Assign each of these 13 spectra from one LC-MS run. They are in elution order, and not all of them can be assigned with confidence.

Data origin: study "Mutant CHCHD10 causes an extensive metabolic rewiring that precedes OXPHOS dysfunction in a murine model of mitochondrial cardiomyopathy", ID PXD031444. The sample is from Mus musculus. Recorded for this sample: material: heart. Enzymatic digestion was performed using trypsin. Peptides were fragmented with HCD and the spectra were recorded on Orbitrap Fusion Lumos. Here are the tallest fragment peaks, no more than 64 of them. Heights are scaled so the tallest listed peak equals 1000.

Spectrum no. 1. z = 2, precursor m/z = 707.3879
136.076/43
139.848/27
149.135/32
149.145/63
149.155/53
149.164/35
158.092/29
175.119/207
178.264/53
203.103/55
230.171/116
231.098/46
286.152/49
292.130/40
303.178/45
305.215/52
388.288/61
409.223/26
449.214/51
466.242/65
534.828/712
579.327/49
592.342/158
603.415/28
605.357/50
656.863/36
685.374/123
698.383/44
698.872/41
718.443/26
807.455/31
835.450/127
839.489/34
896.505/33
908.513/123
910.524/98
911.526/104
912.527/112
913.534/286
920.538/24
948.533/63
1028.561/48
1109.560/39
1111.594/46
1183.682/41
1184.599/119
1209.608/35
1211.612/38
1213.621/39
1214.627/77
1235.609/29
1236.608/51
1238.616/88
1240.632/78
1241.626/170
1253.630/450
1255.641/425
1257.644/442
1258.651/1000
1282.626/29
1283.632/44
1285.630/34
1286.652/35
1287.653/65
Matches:
* TEDGK[TMTpro]IYQR (99%)
Peak annotations: y6(2+) = 534.828 | y1 = 175.119 | y7(2+) = 592.342 | b5 = 835.450 | y3 = 466.242 | b6 = 948.533 | a2 = 203.103 | cleaved tag = 305.215 | y3-NH3 = 449.214 | internal-DGK[TMTpro] = 605.357 | y2-NH3 = 286.152 | y4 = 579.327 | b7 = 1111.594 | b2 = 231.098 | y2 = 303.178 | prec-H2O(2+) = 698.383 | immonium Y = 136.076 | prec-NH3(2+) = 698.872 | y7 = 1183.682 | y8(2+) = 656.863 | a5 = 807.455 | y1-NH3 = 158.092 | internal-GK[TMTpro]I = 603.415 | b5-H2O(2+) = 409.223 | internal-DGK[TMTpro]I = 718.443 | a6 = 920.538

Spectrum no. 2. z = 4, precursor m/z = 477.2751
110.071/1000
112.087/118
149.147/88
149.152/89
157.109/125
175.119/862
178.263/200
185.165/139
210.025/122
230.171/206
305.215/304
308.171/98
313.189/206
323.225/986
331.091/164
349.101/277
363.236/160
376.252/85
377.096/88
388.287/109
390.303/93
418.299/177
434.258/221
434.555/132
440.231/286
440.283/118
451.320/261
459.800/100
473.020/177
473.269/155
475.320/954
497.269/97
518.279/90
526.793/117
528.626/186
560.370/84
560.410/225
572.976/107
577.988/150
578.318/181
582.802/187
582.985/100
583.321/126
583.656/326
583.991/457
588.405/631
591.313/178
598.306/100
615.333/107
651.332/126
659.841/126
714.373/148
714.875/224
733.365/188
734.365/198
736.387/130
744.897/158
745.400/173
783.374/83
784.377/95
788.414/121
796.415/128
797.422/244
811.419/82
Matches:
* [TMTpro]-LGIHEDSQN[Deamidated]RK[TMTpro] (45%)
* [TMTpro]-LGIHEDSQ[Deamidated]NRK[TMTpro] (40%)
Peak annotations for the leading candidate: immonium H = 110.071 | b2 = 475.320 | b3 = 588.405 | cleaved tag = 305.215 | y8(3+) = 440.231 | y1 = 451.320 | a3 = 560.410 | y5(3+) = 313.189 | y7-NH3(2+) = 582.802 | y7(2+) = 591.313 | b1 = 418.299 | prec-NH3(4+) = 473.020 | y10(2+) M+1 = 745.400 | b4(2+) = 363.236 | y10(2+) = 744.897 | prec-NH3(4+) M+1 = 473.269 | y10-NH3(2+) = 736.387 | y8-NH3(2+) = 651.332 | y8(2+) = 659.841 | immonium R-NH3 = 112.087 | y6(2+) = 526.793 | internal-GIH = 308.171 | a1 = 390.303 | y6-NH3(2+) = 518.279

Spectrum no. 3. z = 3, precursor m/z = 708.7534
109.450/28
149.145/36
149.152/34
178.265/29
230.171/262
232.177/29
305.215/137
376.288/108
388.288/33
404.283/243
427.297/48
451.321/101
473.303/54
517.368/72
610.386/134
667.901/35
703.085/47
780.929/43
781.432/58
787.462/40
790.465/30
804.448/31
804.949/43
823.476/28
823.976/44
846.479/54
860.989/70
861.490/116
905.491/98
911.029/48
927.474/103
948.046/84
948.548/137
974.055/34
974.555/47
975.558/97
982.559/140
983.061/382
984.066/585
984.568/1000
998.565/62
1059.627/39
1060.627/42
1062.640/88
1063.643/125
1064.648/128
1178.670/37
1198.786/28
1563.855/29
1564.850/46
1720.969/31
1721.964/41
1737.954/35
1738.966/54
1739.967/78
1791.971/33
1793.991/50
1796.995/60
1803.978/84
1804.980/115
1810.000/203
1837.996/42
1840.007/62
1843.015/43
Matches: no peptide assigned

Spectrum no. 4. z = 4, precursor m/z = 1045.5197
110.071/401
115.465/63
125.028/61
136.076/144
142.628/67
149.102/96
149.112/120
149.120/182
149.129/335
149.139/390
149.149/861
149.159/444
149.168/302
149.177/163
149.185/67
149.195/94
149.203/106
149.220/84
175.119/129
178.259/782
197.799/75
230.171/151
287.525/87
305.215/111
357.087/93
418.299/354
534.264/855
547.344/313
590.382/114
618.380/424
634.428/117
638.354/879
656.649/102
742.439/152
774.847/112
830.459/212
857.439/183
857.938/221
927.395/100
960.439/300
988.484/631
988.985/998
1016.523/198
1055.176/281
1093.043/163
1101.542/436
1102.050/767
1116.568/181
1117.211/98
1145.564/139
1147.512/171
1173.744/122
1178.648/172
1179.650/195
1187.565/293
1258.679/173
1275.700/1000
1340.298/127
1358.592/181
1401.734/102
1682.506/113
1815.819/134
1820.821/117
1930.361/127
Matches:
* [TMTpro]-LEAPDADELPRSDFDPGQDTYQHPPK[TMTpro]DSSGQR at M+2 (90%)
Peak annotations: y9 = 1275.700 | b15(2+) M+1 = 988.985 | y9(2+) = 638.354 | y5 = 534.264 | y17(2+) M+1 = 1102.050 | b15(2+) = 988.484 | y17(2+) = 1101.542 | b3 = 618.380 | immonium H = 110.071 | b1 = 418.299 | b2 = 547.344 | b13(2+) M+1 = 857.938 | b5 = 830.459 | b7 = 1016.523 | y8 M+1 = 1179.650 | b13(2+) = 857.439 | y9-NH3 = 1258.679 | y8 = 1178.648 | y17-NH3(2+) = 1093.043 | internal-PPK[TMTpro]D = 742.439 | immonium Y = 136.076 | b8 = 1145.564 | y1 = 175.119 | a3 = 590.382 | cleaved tag = 305.215

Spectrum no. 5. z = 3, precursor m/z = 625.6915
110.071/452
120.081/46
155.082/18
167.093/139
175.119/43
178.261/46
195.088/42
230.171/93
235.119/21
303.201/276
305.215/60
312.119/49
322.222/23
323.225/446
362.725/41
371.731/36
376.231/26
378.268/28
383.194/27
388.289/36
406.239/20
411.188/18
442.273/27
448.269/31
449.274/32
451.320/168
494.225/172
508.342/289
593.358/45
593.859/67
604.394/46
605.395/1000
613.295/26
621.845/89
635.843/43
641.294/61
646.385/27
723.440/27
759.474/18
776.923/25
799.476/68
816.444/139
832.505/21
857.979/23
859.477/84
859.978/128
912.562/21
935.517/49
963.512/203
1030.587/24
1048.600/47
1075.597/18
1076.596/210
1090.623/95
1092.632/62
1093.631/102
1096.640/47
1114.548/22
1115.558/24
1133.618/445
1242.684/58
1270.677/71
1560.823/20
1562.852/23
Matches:
* [TMTpro]-Q[Ammonia-loss]AEVTFLGHPGK[TMTpro] (70%)
Peak annotations: y3 = 605.395 | immonium H = 110.071 | b8 = 1133.618 | y2 = 508.342 | y3(2+) = 303.201 | b7 = 1076.596 | b6 = 963.512 | y1 = 451.320 | internal-GH-CO = 167.093 | b5 = 816.444 | b9 = 1270.677 | y5 = 799.476 | cleaved tag = 305.215 | a9 = 1242.684 | a6 = 935.517 | a7 = 1048.600 | immonium F = 120.081 | b9(2+) = 635.843 | internal-GH = 195.088 | y4(2+) = 371.731 | y6-NH3(2+) = 448.269 | y6 = 912.562 | internal-HP = 235.119 | internal-PG = 155.082

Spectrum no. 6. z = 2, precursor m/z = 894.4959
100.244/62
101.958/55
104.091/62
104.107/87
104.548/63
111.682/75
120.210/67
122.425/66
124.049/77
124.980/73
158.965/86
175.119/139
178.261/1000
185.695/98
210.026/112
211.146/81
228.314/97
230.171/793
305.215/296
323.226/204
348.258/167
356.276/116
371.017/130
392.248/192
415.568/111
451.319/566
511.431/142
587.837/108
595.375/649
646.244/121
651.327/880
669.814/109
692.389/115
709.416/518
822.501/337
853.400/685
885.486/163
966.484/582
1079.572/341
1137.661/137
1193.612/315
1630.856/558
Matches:
* [TMTpro]-SGSDW[Oxidation]ILNGSK[TMTpro] (90%)
Peak annotations: b4 = 651.327 | b5 = 853.400 | y3 = 595.375 | b6 = 966.484 | y1 = 451.319 | y4 = 709.416 | b7 = 1079.572 | y5 = 822.501 | b8 = 1193.612 | cleaved tag = 305.215 | b1 = 392.248 | prec-H2O(2+) = 885.486 | y7 = 1137.661 | y4-NH3 = 692.389

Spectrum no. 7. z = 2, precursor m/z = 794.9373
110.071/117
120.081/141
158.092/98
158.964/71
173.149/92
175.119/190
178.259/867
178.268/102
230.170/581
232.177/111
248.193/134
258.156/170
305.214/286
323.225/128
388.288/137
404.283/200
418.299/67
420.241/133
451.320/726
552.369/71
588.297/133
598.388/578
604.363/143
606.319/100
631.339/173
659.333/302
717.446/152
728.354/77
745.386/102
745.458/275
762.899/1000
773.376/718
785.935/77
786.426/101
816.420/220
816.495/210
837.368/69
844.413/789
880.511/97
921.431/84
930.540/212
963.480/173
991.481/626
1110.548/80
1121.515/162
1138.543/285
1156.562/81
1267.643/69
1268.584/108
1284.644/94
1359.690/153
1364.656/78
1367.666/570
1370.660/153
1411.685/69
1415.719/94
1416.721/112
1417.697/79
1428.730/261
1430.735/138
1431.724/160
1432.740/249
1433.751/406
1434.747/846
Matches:
* [TMTpro]-DE[Dehydrated]GANAFFK[TMTpro] (85%)
Peak annotations: b6 = 844.413 | y1 = 451.320 | b5 = 773.376 | b7 = 991.481 | y2 = 598.388 | b4 = 659.333 | cleaved tag = 305.214 | b8 = 1138.543 | y3 = 745.458 | a6 = 816.420 | y5 = 930.540 | y4 = 816.495 | a4 = 631.339 | a7 = 963.480 | b8-NH3 = 1121.515 | immonium F = 120.081 | b3 = 588.297 | b1 = 420.241 | a5 = 745.386 | prec-NH3(2+) = 786.426 | a8 = 1110.548 | prec-H2O(2+) = 785.935

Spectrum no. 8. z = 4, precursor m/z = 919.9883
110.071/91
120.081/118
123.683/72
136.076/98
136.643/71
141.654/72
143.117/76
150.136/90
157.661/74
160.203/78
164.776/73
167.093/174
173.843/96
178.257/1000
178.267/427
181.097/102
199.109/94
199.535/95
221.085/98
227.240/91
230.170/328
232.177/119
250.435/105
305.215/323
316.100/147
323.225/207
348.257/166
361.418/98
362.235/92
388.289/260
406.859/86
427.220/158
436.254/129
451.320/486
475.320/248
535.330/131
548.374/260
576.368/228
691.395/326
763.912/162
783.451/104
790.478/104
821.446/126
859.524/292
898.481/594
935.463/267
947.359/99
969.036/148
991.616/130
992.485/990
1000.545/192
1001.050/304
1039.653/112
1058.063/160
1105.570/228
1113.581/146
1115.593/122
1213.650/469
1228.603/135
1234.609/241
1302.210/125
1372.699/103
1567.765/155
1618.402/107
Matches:
* [TMTpro]-GLTDEDGLEP[Oxidation]TIDK[TMTpro]PLEDSQPLEMVGPR at M+1 (60%)
Peak annotations: b7 = 992.485 | y8 = 898.481 | b4 = 691.395 | cleaved tag = 305.215 | y15(2+) M+1 = 1001.050 | b6 = 935.463 | a3 = 548.374 | b2 = 475.320 | b9 = 1234.609 | b3 = 576.368 | b8 = 1105.570 | y15(2+) = 1000.545 | y16(2+) = 1058.063 | y10 = 1113.581 | y11 = 1228.603 | b1 = 362.235

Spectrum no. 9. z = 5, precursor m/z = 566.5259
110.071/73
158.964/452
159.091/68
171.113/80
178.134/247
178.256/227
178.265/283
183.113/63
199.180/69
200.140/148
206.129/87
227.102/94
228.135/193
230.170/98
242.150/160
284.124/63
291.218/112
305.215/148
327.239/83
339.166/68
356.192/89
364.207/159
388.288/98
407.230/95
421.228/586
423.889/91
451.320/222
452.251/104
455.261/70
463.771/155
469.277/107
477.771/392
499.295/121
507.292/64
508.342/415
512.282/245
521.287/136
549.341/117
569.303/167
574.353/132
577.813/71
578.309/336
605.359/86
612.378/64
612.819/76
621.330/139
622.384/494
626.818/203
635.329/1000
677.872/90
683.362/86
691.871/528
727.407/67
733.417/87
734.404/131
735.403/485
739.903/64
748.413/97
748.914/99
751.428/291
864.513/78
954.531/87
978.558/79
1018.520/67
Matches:
* [TMTpro]-GHLDNISNNLLIGAINIENGK[TMTpro] at M+1 (99%)
Peak annotations: b9(2+) = 635.329 | b5(2+) = 421.228 | b10(2+) = 691.871 | y3 = 622.384 | y4-NH3 M+1 = 735.403 | y2 = 508.342 | b6(2+) = 477.771 | b8(2+) = 578.309 | y4 = 751.428 | b7-H2O(2+) = 512.282 | y1 = 451.320 | b9-NH3(2+) = 626.818 | internal-NI = 228.135 | b8-H2O(2+) = 569.303 | internal-IGA = 242.150 | b4(2+) = 364.207 | cleaved tag = 305.215 | internal-NI-CO = 200.140 | b7(2+) = 521.287 | y4-NH3 = 734.404 | b2 = 499.295 | b11(2+) M+1 = 748.914 | b11(2+) = 748.413 | internal-GAIN = 356.192 | b6 = 954.531 | y4-H2O = 733.417 | y3-NH3 = 605.359 | b10-NH3(2+) = 683.362 | internal-IG = 171.113 | y6 = 978.558 | y5 = 864.513 | immonium H = 110.071 | internal-NNLL = 455.261 | b4 = 727.407 | b3 = 612.378 | b11-NH3(2+) = 739.903

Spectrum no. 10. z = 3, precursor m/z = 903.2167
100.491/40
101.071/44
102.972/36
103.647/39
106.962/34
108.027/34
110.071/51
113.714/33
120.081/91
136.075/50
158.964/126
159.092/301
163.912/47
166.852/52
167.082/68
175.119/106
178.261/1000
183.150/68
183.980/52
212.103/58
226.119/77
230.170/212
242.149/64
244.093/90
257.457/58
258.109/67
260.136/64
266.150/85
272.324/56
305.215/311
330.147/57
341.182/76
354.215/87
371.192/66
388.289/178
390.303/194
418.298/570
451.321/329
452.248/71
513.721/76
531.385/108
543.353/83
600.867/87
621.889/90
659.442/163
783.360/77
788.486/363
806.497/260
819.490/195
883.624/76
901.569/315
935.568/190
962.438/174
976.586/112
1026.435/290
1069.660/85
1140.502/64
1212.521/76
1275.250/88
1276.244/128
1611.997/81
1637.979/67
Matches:
* [TMTpro]-ILQELPAPLLDDNSK[TMTpro]K[TMTpro] at M+1 (99%)
Peak annotations: b1 = 418.298 | b4 = 788.486 | y1 = 451.321 | b5 = 901.569 | cleaved tag = 305.215 | y9(2+) = 819.490 | a1 = 390.303 | b3 = 659.442 | b2 = 531.385 | internal-PAP = 266.150 | b7 = 1069.660 | y2 = 883.624 | y9 = 1637.979 | internal-LQE = 371.192 | immonium Q = 101.071

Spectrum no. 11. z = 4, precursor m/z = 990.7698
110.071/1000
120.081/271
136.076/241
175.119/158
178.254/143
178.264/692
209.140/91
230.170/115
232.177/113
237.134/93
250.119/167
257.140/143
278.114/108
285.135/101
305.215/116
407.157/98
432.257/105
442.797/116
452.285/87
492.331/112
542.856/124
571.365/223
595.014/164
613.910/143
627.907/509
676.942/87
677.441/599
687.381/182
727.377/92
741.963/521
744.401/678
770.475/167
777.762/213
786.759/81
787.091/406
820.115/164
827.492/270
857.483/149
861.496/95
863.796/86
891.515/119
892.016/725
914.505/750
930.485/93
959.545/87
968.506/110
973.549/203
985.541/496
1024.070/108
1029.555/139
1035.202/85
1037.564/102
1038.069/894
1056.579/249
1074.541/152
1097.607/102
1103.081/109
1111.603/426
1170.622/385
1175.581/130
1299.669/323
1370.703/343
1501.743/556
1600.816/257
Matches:
* [TMTpro]-FK[TMTpro]VTGLVEGNEYEFHVMAENAAGIGPASGISR at M+1 (99%)
Peak annotations: immonium H = 110.071 | b13(2+) = 1038.069 | y10 = 914.505 | b11(2+) = 892.016 | y8 = 744.401 | b7(2+) = 677.441 | y16 = 1501.743 | b8(2+) = 741.963 | b6(2+) = 627.907 | y11 = 985.541 | b14(2+) = 1111.603 | b15(3+) = 787.091 | y13 = 1170.622 | y15 = 1370.703 | y14 = 1299.669 | immonium F = 120.081 | b10(2+) = 827.492 | y17 = 1600.816 | y12 = 1056.579 | immonium Y = 136.076 | b5(2+) = 571.365 | b12(2+) = 973.549 | y7 = 687.381 | b9(2+) = 770.475 | b16(3+) = 820.115 | y1 = 175.119 | y9 = 857.483 | internal-FH-CO = 257.140 | b13-NH3(2+) = 1029.555 | b4(2+) = 542.856 | b2(2+) = 442.797 | cleaved tag = 305.215 | b3(2+) = 492.331 | b20(3+) = 968.506 | b14-NH3(2+) = 1103.081 | y4 = 432.257 | internal-FH = 285.135 | internal-NEY = 407.157 | internal-HV = 237.134 | b19(3+) = 930.485 | y8-NH3 = 727.377 | internal-HV-CO = 209.140 | b1 = 452.285 | b17(3+) = 863.796

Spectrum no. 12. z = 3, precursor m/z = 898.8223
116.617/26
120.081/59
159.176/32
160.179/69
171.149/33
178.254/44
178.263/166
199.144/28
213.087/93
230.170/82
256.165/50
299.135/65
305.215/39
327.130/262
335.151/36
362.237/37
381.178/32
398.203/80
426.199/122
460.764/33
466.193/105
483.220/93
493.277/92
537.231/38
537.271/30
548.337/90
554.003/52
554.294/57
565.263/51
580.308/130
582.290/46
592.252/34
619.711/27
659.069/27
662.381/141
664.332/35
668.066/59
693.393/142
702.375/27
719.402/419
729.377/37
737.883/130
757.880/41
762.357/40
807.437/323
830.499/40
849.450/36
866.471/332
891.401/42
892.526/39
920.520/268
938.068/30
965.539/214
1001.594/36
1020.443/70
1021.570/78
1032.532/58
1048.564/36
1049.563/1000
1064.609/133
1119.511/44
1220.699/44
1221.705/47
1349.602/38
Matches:
* [TMTpro]-GMSLNLEPDNVGVVVFGND[Dehydrated]K[TMTpro] (90%)
Peak annotations: b7 = 1049.563 | y4 = 719.402 | y5 = 866.471 | b5 = 807.437 | b6 = 920.520 | internal-PDN = 327.130 | y6 = 965.539 | b4 = 693.393 | y3 = 662.381 | y7 = 1064.609 | b3 = 580.308 | internal-PDNV = 426.199 | internal-PDNVG = 483.220 | internal-PD = 213.087 | b2 = 493.277 | y2 = 548.337 | a7 = 1021.570 | immonium F = 120.081 | b7-NH3 = 1032.532 | internal-VGV = 256.165 | y9 M+1 = 1221.705 | internal-PDNVGV = 582.290 | y9 = 1220.699 | a6 = 892.526 | cleaved tag = 305.215 | b1 = 362.237 | y5-NH3 = 849.450 | internal-VV-CO = 171.149 | internal-VV = 199.144 | y4-NH3 = 702.375

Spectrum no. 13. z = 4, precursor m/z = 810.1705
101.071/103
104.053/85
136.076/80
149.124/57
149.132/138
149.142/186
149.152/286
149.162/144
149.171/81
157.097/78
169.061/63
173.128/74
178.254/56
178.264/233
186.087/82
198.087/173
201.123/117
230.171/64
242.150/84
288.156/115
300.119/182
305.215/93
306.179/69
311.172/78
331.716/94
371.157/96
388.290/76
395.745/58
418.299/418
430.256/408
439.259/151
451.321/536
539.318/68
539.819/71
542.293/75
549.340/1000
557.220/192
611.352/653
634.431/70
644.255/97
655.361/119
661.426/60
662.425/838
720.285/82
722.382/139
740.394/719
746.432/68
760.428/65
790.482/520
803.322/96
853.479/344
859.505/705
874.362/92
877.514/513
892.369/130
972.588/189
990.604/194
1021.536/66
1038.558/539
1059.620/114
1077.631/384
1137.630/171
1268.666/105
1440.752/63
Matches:
* [TMTpro]-LMLQSISPSDAGEYTAMVGQLEC[Carbamidomethyl]K[TMTpro] at M+1 (99%)
Peak annotations: b2 = 549.340 | b3 = 662.425 | y3 = 740.394 | b5-H2O = 859.505 | y2 = 611.352 | y6 = 1038.558 | y1 = 451.321 | b4 = 790.482 | b5 = 877.514 | b1 = 418.299 | b7 = 1077.631 | y4 = 853.479 | b6 = 990.604 | internal-PSDAGE = 557.220 | b6-H2O = 972.588 | internal-PSD = 300.119 | y7 = 1137.630 | y3-H2O = 722.382 | internal-SI = 201.123 | internal-SIS = 288.156 | b7-H2O = 1059.620 | y8 = 1268.666 | immonium Q = 101.071 | internal-PSDA = 371.157 | cleaved tag = 305.215 | immonium M = 104.053 | internal-LQ = 242.150 | internal-GQ = 186.087 | immonium Y = 136.076 | internal-VG = 157.097 | internal-SI-CO = 173.128 | a3 = 634.431 | y2(2+) = 306.179 | y6-NH3 = 1021.536 | y10 = 1440.752